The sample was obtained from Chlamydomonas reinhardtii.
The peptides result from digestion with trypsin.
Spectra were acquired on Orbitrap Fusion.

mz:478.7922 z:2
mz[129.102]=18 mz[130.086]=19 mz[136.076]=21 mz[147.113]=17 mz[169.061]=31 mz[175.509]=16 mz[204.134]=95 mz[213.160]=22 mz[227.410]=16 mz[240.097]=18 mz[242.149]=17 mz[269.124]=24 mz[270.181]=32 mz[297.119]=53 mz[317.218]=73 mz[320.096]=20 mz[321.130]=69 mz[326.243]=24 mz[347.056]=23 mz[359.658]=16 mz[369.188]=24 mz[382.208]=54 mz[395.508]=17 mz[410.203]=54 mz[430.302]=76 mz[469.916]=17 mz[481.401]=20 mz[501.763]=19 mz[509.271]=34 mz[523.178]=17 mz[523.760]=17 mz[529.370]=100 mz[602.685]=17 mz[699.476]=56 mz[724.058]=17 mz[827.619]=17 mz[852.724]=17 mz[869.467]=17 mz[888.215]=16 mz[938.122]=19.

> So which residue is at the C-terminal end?
Lysine, i.e. K.

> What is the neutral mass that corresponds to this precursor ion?
Multiplying (m/z − 1.00728) by 2 gives a neutral mass of 955.570 Da.

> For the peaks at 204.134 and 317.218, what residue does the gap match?
The difference is 113.084, which corresponds to leucine or isoleucine (L/I), residue mass 113.084.

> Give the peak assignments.
147.113	y1 +K
204.134	y2 +G
317.218	y3 +L
430.302	y4 +L
529.370	y5 +V
699.476	y7 +GL
129.102	y1-H2O
130.086	y1-NH3
169.061	b2-H2O
240.097	b3-H2O
297.119	b4-H2O
410.203	b5-H2O
509.271	b6-H2O
213.160	internal LV
242.149	internal AGL
270.181	internal GLV
326.243	internal LVL

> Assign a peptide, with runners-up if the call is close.
EGAGLVLLGK 99%

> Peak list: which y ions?
y1, y2, y3, y4, y5 and y7.